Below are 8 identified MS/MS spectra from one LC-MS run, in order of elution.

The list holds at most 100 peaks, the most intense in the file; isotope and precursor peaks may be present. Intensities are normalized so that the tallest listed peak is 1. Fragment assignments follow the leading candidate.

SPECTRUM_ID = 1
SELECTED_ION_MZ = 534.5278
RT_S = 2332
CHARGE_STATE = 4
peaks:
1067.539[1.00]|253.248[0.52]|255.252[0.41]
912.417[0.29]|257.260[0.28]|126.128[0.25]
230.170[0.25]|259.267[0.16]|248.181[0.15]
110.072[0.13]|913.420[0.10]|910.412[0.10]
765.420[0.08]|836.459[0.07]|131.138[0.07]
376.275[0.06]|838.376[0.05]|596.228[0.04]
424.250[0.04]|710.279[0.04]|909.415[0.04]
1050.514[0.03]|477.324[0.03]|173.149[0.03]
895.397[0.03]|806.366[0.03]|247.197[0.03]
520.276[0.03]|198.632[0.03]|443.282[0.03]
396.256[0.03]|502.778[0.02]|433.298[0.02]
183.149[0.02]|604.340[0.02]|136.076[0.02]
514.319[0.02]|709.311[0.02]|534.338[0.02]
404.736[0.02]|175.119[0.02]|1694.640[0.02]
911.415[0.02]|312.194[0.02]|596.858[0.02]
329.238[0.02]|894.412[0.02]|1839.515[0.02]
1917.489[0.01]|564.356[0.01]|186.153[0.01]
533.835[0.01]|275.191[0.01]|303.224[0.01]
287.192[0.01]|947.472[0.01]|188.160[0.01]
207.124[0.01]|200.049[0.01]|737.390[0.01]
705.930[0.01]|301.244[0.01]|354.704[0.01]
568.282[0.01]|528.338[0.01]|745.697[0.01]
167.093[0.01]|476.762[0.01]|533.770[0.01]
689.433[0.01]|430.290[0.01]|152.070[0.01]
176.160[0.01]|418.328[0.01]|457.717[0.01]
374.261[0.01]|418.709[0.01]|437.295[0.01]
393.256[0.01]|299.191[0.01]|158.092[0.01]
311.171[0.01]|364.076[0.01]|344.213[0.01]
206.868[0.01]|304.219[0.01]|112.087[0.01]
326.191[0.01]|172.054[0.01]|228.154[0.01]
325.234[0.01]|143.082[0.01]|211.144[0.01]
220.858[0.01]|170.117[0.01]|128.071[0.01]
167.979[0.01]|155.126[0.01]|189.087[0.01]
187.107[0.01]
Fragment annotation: 175.119 y1, 596.228 y6, 709.311 y7, 806.366 y8, 329.238 b1, 443.282 b2, 514.319 b3, 326.191 b4²⁺, 354.704 b5²⁺, 765.420 b6, 836.459 b7, 158.092 y1-NH3, 502.778 b9-H2O²⁺, 301.244 a1, 110.072 H immonium, 112.087 R-NH3 immonium, 230.170 tag ion, 126.128 reporter, 131.138 reporter
Suggested sequence: [+229.1629]-VNAHGGAVSLGHPLGC[+45.9877]SGAR
Probability: 90%
Alternatives: none found
Protein: Uncharacterized protein (KIW84_040073, A0A9D5AMH6) | Location: 343-362 | Measured neutral mass: 2134.082 Da

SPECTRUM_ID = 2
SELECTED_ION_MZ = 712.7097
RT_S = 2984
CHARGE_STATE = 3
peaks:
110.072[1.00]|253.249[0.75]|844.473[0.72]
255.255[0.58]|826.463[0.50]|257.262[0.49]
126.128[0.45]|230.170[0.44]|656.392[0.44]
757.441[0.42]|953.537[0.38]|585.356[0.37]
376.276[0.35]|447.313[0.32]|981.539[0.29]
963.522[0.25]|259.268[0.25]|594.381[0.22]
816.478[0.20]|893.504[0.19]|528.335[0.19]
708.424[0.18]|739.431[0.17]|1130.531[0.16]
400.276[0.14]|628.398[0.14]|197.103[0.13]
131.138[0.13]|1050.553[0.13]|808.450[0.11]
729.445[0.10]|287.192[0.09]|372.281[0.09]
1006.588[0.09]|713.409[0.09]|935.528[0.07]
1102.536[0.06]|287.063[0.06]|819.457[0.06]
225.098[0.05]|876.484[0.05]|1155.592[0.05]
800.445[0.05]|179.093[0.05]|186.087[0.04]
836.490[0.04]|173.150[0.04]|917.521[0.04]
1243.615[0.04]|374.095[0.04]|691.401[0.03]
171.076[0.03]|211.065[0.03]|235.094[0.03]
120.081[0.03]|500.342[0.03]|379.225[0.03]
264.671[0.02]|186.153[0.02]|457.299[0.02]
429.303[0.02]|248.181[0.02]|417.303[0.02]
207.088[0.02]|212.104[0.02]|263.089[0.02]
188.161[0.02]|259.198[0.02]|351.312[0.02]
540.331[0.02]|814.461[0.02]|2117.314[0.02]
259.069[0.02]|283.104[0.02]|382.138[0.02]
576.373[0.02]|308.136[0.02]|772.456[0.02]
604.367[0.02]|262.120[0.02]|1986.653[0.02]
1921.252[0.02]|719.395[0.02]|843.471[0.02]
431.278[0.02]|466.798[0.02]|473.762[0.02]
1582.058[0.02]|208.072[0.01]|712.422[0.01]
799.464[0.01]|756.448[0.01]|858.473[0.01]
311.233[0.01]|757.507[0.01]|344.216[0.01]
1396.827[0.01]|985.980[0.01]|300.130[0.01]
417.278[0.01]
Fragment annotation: 376.276 y1, 447.313 y2, 594.381 y3, 708.424 y4, 836.490 y5, 893.504 y6, 1006.588 y7, 1155.592 y8, 287.192 b1, 400.276 b2, 528.335 b3, 585.356 b4, 656.392 b5, 757.441 b6, 844.473 b7, 981.539 b8, 1130.531 b9, 1243.615 b10, 429.303 y2-H2O, 576.373 y3-H2O, 691.401 y4-NH3, 819.457 y5-NH3, 876.484 y6-NH3, 739.431 b6-H2O, 826.463 b7-H2O, 963.522 b8-H2O, 259.198 a1, 372.281 a2, 500.342 a3, 628.398 a5, 729.445 a6, 816.478 a7, 953.537 a8, 1102.536 a9, 186.087 internal-QG, 197.103 internal-SH-CO, 207.088 internal-SH-H2O, 225.098 internal-SH, 235.094 internal-C[+45.9877]L-CO, 259.069 internal-HC[+45.9877]-CO, 262.120 internal-NF, 263.089 internal-C[+45.9877]L, 287.063 internal-HC[+45.9877], 300.130 internal-GQN, 374.095 internal-SHC[+45.9877], 110.072 H immonium, 120.081 F immonium, 230.170 tag ion, 126.128 reporter, 131.138 reporter
Suggested sequence: [+229.1629]-GIQGATSHC[+45.9877]LGQNFAK[+229.1629]
Probability: 90%
Alternatives: none found
Protein: proline--tRNA ligase (KIW84_030807, A0A9D4XU55) | Location: 271-286 | Measured neutral mass: 2135.107 Da

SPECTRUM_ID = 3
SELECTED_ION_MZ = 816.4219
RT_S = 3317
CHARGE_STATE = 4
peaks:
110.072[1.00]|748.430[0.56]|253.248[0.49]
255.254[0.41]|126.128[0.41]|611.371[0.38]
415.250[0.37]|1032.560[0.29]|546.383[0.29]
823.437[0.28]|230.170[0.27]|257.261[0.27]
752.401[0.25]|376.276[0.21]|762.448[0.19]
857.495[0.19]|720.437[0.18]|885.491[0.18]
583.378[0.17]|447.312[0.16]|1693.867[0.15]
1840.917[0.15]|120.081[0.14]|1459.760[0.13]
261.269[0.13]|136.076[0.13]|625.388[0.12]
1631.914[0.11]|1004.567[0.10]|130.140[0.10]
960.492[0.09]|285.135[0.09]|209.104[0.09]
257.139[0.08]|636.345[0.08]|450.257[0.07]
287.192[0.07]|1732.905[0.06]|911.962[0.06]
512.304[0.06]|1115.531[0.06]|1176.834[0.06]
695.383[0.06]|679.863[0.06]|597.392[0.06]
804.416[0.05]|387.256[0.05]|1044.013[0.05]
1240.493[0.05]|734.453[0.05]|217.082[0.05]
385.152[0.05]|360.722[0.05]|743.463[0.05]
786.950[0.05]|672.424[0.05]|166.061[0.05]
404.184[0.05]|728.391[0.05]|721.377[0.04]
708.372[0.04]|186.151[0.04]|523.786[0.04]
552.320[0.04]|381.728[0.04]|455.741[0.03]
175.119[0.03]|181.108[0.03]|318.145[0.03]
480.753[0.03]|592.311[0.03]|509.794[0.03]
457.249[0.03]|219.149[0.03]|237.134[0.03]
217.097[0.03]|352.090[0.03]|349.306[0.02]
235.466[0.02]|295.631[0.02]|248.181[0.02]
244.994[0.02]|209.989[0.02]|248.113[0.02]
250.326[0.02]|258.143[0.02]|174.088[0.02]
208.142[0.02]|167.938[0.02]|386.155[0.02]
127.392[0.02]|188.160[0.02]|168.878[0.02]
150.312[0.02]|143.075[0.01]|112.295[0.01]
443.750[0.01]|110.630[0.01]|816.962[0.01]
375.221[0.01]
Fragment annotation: 376.276 y1, 447.312 y2, 546.383 y3, 695.383 y4, 752.401 y5, 823.437 y6, 960.492 y7, 480.753 y7²⁺, 287.192 b1, 415.250 b2, 512.304 b3, 611.371 b4, 748.430 b5, 885.491 b6, 1032.560 b7, 1840.917 b15, 636.345 b10-H2O²⁺, 679.863 b11-H2O²⁺, 1459.760 b12-H2O, 804.416 b13-NH3²⁺, 1693.867 b14-H2O, 911.962 b15-H2O²⁺, 1044.013 b17-H2O²⁺, 387.256 a2, 583.378 a4, 720.437 a5, 857.495 a6, 1004.567 a7, 181.108 internal-HA-CO, 209.104 internal-HA, 217.082 internal-SE, 237.134 internal-VH, 257.139 internal-HF-CO, 258.143 internal-VGT, 285.135 internal-HF, 110.072 H immonium, 120.081 F immonium, 136.076 Y immonium, 230.170 tag ion, 126.128 reporter, 130.140 reporter
Suggested sequence: [+229.1629]-GQPVHHFVGTSTFSEYTVVHAGC[+45.9877]VAK[+229.1629]
Probability: 90%
Alternatives: none found
Measured neutral mass: 3261.658 Da

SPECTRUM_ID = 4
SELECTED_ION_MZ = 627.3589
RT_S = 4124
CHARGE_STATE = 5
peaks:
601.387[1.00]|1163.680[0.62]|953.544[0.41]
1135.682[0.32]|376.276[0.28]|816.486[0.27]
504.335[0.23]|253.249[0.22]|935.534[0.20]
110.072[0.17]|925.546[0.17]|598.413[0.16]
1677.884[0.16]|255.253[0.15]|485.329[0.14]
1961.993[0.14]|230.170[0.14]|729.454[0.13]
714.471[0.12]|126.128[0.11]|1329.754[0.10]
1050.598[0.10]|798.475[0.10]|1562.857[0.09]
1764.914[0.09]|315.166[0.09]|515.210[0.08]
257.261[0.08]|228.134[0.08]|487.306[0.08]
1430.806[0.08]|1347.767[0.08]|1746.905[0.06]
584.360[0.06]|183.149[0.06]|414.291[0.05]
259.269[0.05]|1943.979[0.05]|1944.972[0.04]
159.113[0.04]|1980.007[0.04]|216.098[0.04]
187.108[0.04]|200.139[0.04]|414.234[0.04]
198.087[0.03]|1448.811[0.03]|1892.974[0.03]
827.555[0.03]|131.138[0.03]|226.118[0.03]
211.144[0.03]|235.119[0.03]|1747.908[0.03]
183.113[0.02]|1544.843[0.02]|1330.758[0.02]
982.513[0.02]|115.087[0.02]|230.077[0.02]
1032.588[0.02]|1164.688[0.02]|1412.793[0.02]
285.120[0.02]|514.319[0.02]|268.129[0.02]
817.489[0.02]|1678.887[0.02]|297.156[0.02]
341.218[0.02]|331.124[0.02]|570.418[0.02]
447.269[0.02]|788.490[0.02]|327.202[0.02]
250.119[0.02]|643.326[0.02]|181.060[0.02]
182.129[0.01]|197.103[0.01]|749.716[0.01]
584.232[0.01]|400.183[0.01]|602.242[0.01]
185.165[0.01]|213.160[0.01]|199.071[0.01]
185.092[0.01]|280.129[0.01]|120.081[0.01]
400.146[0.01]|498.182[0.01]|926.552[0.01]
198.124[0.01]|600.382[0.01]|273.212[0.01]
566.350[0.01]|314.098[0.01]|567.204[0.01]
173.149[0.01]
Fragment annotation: 376.276 y1, 504.335 y2, 601.387 y3, 714.471 y4, 827.555 y5, 414.291 b2, 485.329 b3, 598.413 b4, 729.454 b5, 816.486 b6, 953.544 b7, 1050.598 b8, 1163.680 b9, 1347.767 b11, 1448.811 b12, 1562.857 b13, 1677.884 b14, 1764.914 b15, 1892.974 b16, 1980.007 b17, 487.306 y2-NH3, 584.360 y3-NH3, 798.475 b6-H2O, 935.534 b7-H2O, 1032.588 b8-H2O, 1329.754 b11-H2O, 1430.806 b12-H2O, 1544.843 b13-H2O, 1746.905 b15-H2O, 1961.993 b17-H2O, 273.212 a1, 570.418 a4, 788.490 a6, 925.546 a7, 1135.682 a9, 159.113 internal-SV-CO, 183.149 internal-PI-CO, 185.092 internal-PS, 185.165 internal-VI-CO, 187.108 internal-SV, 198.087 internal-TN-H2O, 198.124 internal-PQ-CO, 200.139 internal-VQ-CO, 211.144 internal-PI, 213.160 internal-VI, 216.098 internal-TN, 226.118 internal-PQ, 228.134 internal-VQ, 230.077 internal-ND, 235.119 internal-HP, 297.156 internal-QSV-H2O, 315.166 internal-QSV, 327.202 internal-VQV, 331.124 internal-TND, 341.218 internal-QVI, 400.183 internal-PSTN, 414.234 internal-SVQV, 515.210 internal-PSTND, 602.242 internal-PSTNDS, 110.072 H immonium, 230.170 tag ion, 126.128 reporter, 131.138 reporter, 817.489 b6 isotope, 926.552 a7 isotope, 1164.688 b9 isotope, 1330.758 b11-H2O isotope, 1678.887 b14 isotope, 1747.908 b15-H2O isotope
Suggested sequence: (+229.16)-AIAIMSHPIPSTNDSQSVQVILPQK(+229.16)
Probability: 99%
Alternatives: none found
PTMs: a TMT 6/10/11-plex tag on the N-terminus and a TMT 6/10/11-plex tag on K25 | Protein: Guanosine nucleotide diphosphate dissociation inhibitor (KIW84_071644, A0A9D4VKR1) | Location: 301-325 | Measured neutral mass: 3131.758 Da

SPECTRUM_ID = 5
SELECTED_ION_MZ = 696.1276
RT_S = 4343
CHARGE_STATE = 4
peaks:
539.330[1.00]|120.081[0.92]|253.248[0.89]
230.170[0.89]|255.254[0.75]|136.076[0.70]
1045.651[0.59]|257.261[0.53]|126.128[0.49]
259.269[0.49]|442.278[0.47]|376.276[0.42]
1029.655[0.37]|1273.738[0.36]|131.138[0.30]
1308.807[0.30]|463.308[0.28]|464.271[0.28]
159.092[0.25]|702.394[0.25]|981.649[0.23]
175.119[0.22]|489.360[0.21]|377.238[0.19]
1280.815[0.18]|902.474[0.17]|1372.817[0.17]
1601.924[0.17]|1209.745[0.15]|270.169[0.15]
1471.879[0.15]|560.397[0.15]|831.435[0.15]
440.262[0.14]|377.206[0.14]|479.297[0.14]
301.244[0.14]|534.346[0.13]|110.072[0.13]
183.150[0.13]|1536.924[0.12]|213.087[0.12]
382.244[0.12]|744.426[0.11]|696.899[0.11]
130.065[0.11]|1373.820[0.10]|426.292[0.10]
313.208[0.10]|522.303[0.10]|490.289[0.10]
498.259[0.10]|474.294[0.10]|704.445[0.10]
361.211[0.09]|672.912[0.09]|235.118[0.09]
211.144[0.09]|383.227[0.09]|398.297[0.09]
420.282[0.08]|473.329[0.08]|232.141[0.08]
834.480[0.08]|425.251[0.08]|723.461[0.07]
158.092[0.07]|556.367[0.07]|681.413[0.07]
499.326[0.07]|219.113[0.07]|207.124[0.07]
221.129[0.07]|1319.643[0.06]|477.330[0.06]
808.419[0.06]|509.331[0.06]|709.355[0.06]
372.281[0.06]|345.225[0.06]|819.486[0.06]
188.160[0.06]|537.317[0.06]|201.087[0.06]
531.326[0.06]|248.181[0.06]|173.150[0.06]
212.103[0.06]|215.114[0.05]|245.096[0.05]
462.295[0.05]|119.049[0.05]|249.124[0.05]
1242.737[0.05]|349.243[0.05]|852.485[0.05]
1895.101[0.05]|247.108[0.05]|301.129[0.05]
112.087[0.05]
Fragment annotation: 175.119 y1, 232.141 y2, 345.225 y3, 442.278 y4, 539.330 y5, 270.169 y5²⁺, 702.394 y6, 377.206 b1, 490.289 b2, 1045.651 b5, 158.092 y1-NH3, 215.114 y2-NH3, 425.251 y4-NH3, 522.303 y5-NH3, 426.292 b2-CH4SO, 981.649 b5-CH4SO, 462.295 a2, 556.367 internal-PTK(+229.16), 112.087 R-NH3 immonium, 120.081 F immonium, 136.076 Y immonium, 230.170 tag ion, 126.128 reporter, 131.138 reporter
Suggested sequence: (+229.16)-M(+15.99)IPTK(+229.16)PM(+15.99)VVETFSQYPPLGR
Probability: 90%
Alternatives: none found
PTMs: a TMT 6/10/11-plex tag on the N-terminus, oxidation on M1, a TMT 6/10/11-plex tag on K5 and oxidation on M7 | Protein: Elongation factor 1-alpha (KIW84_076756, A0A9D4VXC7) | Location: 392-411 | Measured neutral mass: 2780.481 Da

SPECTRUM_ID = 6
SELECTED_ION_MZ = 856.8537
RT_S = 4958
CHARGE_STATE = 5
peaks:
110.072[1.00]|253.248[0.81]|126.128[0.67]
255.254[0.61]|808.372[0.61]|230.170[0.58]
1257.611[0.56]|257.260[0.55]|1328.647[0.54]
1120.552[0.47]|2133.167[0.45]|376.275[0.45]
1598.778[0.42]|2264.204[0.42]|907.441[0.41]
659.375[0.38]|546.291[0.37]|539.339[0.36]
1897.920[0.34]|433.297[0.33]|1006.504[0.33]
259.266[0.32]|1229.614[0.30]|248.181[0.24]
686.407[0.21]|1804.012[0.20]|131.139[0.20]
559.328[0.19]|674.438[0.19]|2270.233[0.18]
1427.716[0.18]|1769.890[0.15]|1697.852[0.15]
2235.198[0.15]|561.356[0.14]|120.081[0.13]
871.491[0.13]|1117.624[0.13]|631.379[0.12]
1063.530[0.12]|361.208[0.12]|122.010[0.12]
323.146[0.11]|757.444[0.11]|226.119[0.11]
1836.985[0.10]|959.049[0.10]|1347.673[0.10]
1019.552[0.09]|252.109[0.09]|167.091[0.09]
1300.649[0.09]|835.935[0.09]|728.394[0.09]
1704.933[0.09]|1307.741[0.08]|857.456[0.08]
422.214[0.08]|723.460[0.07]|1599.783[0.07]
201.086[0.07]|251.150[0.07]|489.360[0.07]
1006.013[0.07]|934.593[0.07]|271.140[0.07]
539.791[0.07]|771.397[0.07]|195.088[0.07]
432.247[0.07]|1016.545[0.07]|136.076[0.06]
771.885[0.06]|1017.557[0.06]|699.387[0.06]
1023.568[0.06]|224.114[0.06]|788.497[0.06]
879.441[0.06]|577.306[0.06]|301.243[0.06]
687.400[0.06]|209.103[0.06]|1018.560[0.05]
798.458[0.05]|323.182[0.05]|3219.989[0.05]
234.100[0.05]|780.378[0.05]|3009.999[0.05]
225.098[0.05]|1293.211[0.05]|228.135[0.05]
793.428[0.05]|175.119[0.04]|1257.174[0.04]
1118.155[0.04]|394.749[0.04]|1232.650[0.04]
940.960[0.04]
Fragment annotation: 376.275 y1, 539.339 y2, 686.407 y3, 757.444 y4, 871.491 y5, 1117.624 y7, 1232.650 y8, 1347.673 y9, 1704.933 y10, 1804.012 y11, 959.049 y12²⁺, 1023.568 y13²⁺, 2133.167 y14, 2270.233 y15, 361.208 b1, 432.247 b2, 546.291 b3, 659.375 b4, 808.372 b5, 907.441 b6, 1006.504 b7, 1063.530 b8, 1120.552 b9, 1257.611 b10, 1328.647 b11, 1427.716 b12, 1598.778 b14, 1697.852 b15, 1897.920 b17, 1006.013 b18²⁺, 940.960 b17-NH3²⁺, 631.379 a4, 780.378 a5, 879.441 a6, 1229.614 a10, 1300.649 a11, 167.091 internal-GH-CO, 195.088 internal-GH, 201.086 internal-AE, 209.103 internal-HA, 225.098 internal-HS, 228.135 internal-NL, 251.150 internal-IH, 252.109 internal-GGH, 271.140 internal-VNG, 323.146 internal-GGHA, 422.214 internal-HAVN, 110.072 H immonium, 120.081 F immonium, 136.076 Y immonium, 230.170 tag ion, 126.128 reporter, 131.139 reporter, 1599.783 b14 isotope
Suggested sequence: [+229.1629]-MANLC[+45.9877]VVGGHAVNGVAEIHSEIVK[+229.1629]DDVFNAFYK[+229.1629]
Probability: 90%
Alternatives: none found
Protein: Alpha-1,4 glucan phosphorylase (KIW84_011729, A0A9D5BFS4) | Location: 597-629 | Measured neutral mass: 4279.232 Da

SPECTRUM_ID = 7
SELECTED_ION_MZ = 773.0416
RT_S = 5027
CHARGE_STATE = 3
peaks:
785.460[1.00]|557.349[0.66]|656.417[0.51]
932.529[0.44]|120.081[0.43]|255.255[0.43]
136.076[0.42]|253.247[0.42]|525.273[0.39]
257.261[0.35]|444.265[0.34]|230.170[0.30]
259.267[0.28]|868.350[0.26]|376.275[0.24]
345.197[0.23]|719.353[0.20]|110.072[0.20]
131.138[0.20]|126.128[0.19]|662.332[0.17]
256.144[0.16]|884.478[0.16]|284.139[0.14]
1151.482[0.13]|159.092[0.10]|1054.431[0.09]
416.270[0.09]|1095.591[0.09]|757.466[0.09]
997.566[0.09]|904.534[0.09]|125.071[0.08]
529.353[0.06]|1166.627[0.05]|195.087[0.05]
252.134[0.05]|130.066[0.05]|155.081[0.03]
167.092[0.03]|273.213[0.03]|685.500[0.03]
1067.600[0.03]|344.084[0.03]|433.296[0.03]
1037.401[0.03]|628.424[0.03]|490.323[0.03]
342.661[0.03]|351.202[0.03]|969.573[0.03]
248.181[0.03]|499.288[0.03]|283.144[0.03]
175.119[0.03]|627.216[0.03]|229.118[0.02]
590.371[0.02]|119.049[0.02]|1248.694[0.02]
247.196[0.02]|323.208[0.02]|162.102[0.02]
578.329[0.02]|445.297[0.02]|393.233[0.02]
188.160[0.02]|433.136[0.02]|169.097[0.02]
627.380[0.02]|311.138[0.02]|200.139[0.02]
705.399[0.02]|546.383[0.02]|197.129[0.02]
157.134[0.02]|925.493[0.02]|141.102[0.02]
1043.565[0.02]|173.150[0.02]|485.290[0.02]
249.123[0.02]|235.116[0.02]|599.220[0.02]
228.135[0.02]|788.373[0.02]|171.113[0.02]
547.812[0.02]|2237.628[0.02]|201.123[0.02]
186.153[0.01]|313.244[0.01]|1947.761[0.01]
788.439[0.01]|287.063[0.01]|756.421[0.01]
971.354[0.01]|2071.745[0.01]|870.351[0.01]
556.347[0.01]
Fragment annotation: 376.275 y1, 525.273 y2, 662.332 y3, 719.353 y4, 868.350 y5, 1054.431 y6, 1151.482 y7, 345.197 b1, 444.265 b2, 557.349 b3, 656.417 b4, 785.460 b5, 932.529 b6, 1095.591 b7, 1166.627 b8, 1037.401 y6-NH3, 416.270 a2, 529.353 a3, 628.424 a4, 757.466 a5, 904.534 a6, 1067.600 a7, 141.102 internal-AP-CO, 167.092 internal-GH-CO, 169.097 internal-AP, 195.087 internal-GH, 201.123 internal-VE-CO, 229.118 internal-VE, 256.144 internal-PW-CO, 283.144 internal-FY-CO, 284.139 internal-PW, 287.063 internal-HC[+45.9877], 311.138 internal-FY, 344.084 internal-C[+45.9877]GH, 433.136 internal-PWC[+45.9877], 627.216 internal-PWC[+45.9877]GH, 110.072 H immonium, 120.081 F immonium, 136.076 Y immonium, 159.092 W immonium, 230.170 tag ion, 126.128 reporter, 131.138 reporter
Suggested sequence: [+229.1629]-DVLVEFYAPWC[+45.9877]GHC[+45.9877]K[+229.1629]
Probability: 90%
Alternatives: none found
Measured neutral mass: 2316.103 Da

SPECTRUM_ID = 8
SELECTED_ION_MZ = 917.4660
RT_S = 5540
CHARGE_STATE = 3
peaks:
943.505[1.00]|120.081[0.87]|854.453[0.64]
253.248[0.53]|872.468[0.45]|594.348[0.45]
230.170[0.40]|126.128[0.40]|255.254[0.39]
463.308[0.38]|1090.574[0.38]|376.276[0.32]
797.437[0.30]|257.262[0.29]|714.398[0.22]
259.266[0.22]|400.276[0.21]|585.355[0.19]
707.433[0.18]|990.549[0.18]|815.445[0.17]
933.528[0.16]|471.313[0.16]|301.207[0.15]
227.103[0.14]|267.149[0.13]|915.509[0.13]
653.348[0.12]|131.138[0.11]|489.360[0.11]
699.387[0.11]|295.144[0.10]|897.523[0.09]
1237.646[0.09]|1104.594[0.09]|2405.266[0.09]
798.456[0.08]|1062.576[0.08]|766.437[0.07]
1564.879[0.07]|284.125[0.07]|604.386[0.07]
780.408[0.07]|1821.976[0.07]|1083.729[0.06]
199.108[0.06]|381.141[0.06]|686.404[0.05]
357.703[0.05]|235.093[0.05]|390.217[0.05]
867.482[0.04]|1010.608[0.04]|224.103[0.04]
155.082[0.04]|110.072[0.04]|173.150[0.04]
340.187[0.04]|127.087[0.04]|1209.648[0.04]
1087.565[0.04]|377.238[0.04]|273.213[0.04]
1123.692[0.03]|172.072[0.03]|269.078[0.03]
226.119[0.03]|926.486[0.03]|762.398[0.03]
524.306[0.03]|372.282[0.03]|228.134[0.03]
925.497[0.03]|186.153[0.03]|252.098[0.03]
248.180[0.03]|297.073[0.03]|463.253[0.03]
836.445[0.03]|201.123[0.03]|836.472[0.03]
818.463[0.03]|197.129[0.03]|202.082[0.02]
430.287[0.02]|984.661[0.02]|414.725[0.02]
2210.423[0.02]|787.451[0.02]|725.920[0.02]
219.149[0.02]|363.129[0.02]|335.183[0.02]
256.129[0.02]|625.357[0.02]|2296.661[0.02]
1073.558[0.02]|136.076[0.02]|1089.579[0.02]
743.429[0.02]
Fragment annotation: 376.276 y1, 463.308 y2, 594.348 y3, 707.433 y4, 836.472 y5, 933.528 y6, 990.549 y7, 1104.594 y8, 301.207 b1, 400.276 b2, 471.313 b3, 585.355 b4, 714.398 b5, 815.445 b6, 872.468 b7, 943.505 b8, 1090.574 b9, 1237.646 b10, 818.463 y5-H2O, 915.509 y6-H2O, 1087.565 y8-NH3, 797.437 b6-H2O, 854.453 b7-H2O, 925.497 b8-H2O, 926.486 b8-NH3, 273.213 a1, 372.282 a2, 686.404 a5, 787.451 a6, 1062.576 a9, 1209.648 a10, 127.087 internal-GP-CO, 155.082 internal-GP, 172.072 internal-NG, 199.108 internal-PE-CO, 227.103 internal-PE, 228.134 internal-IN, 267.149 internal-FF-CO, 269.078 internal-FC[+45.9877]-CO, 284.125 internal-GPE, 295.144 internal-FF, 297.073 internal-FC[+45.9877], 340.187 internal-PEI, 120.081 F immonium, 230.170 tag ion, 126.128 reporter, 131.138 reporter
Suggested sequence: [+229.1629]-AVANETGAFFFC[+45.9877]INGPEIMSK[+229.1629]
Probability: 90%
Alternatives: none found
Measured neutral mass: 2749.376 Da

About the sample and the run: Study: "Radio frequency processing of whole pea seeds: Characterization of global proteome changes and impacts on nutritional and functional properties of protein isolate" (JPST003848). Origin (species): Lathyrus oleraceus subsp. oleraceus. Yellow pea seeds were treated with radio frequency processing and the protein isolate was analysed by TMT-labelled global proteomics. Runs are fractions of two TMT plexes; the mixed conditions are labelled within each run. Protease used: trypsin. Analysis was carried out on Q Exactive.